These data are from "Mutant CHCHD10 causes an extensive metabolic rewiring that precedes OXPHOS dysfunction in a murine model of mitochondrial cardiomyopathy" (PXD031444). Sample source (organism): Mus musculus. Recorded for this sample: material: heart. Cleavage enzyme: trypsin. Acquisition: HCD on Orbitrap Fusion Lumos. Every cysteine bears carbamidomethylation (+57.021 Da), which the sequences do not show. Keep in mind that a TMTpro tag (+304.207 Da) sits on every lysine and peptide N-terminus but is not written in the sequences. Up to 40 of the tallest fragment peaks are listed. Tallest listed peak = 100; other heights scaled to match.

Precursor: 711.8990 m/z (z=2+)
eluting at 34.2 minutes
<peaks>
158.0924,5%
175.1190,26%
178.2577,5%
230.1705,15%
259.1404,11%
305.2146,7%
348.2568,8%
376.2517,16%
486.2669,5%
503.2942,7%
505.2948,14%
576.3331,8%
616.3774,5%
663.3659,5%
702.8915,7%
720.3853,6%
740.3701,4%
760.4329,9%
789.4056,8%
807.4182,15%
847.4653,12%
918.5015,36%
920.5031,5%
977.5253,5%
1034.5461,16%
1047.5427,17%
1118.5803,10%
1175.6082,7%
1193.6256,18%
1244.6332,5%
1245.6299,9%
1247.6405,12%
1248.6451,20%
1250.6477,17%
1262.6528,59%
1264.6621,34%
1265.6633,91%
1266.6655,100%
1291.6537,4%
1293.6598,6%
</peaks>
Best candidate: AEASGSLGGLTR (confidence 0.99)
Chemical formula: C53[13C]7H104N16[15N]2O21
Mass error: +2.5 ppm
Share of listed intensity explained: 38%
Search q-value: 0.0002
Ion assignments:
m/z 158.0924: y1-NH3
m/z 175.1190: y1
m/z 259.1404: y2-NH3
m/z 305.2146: whole tag
m/z 348.2568: a1
m/z 376.2517: b1
m/z 486.2669: y5-NH3
m/z 503.2942: y5
m/z 505.2948: b2
m/z 576.3331: b3
m/z 616.3774: y6
m/z 663.3659: b4
m/z 702.8915: prec-H2O²⁺
m/z 720.3853: b5
m/z 760.4329: y8
m/z 789.4056: b6-H2O
m/z 807.4182: b6
m/z 847.4653: y9
m/z 918.5015: y10
m/z 920.5031: b7
m/z 977.5253: b8
m/z 1034.5461: b9
m/z 1047.5427: y11